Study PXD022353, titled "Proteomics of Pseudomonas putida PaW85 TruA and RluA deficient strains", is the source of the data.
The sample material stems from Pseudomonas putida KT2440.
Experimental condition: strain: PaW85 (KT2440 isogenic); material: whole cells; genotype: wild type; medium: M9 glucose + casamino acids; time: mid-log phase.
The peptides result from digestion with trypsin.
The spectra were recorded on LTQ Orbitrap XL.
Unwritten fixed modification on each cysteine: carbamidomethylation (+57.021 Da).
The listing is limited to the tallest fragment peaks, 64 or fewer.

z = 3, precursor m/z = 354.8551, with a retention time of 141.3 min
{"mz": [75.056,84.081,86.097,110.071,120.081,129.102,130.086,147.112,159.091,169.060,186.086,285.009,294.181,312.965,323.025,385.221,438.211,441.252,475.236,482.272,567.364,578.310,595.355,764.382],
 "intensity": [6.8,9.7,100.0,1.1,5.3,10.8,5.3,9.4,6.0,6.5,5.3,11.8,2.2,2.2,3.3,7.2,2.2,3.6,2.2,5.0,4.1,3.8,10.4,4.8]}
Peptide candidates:
1. IGQWHFFK 99%
Elemental formula: C54H71N13O10; Monoisotopic mass: 1061.5447 Da; Precursor error: -1.1 ppm; Matched intensity: 75%; Bond coverage: 6 of 7; Taxon: Pseudomonas putida; Precursor neutral mass: 1061.543 Da; Stretches of unproven order: G2-Q3
Marked peaks:
Imm-K-NH3	84.081
Imm-L/I	86.097
Imm-H	110.071
Imm-F	120.081
y1-H2O	129.102
y1-NH3	130.086
y1	147.112
Imm-W	159.091
internal GQ	186.086
y2	294.181
y6-NH3(2+)	438.211
y3	441.252
y7(2+)	475.236
y4	578.310
y5	764.382